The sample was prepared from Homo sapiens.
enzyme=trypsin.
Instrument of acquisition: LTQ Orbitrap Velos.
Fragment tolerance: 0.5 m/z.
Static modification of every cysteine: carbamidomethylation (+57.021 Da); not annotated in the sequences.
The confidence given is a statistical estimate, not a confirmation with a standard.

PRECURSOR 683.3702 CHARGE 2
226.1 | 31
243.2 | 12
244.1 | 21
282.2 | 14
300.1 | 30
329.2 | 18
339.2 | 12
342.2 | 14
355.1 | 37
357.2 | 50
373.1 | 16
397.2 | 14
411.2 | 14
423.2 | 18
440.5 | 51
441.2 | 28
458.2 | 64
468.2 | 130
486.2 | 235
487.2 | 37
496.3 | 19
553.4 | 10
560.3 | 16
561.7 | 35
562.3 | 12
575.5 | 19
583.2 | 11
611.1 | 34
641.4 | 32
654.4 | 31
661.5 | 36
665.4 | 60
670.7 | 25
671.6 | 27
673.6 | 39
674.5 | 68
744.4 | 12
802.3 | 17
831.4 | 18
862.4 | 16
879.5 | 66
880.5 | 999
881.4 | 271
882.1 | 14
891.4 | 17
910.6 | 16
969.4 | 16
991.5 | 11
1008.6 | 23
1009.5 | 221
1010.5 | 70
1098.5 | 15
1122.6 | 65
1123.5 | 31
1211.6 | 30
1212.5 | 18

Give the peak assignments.
226.1 = b3-H2O; 244.1 = b3; 357.2 = b4; 397.2 = y3; 458.2 = a5; 468.2 = b5-H2O; 486.2 = b5; 487.2 = b5 M+1; 496.3 = y4; 654.4 = y6; 674.5 = precursor-H2O^2+; 880.5 = y8; 881.4 = y8 M+1; 969.4 = b10; 1009.5 = y9; 1010.5 = y9 M+1; 1098.5 = b11; 1122.6 = y10; 1123.5 = y10 M+1; 1211.6 = b12; 1212.5 = b12 M+1

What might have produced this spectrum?
GSVLEPEGTVEIK[Label:13C(6)15N(2)], probability 0.99

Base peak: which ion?
m/z: 880.5 | Ion: y8 | Description: the last 8 residues (PEGTVEIK), charge 1+

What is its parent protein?
Acetyl-CoA carboxylase 1 (ACACA, Q13085), residues 2115 to 2127.

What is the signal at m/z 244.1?
m/z 244.1 is b3: the first 3 residues (GSV), charge 1+.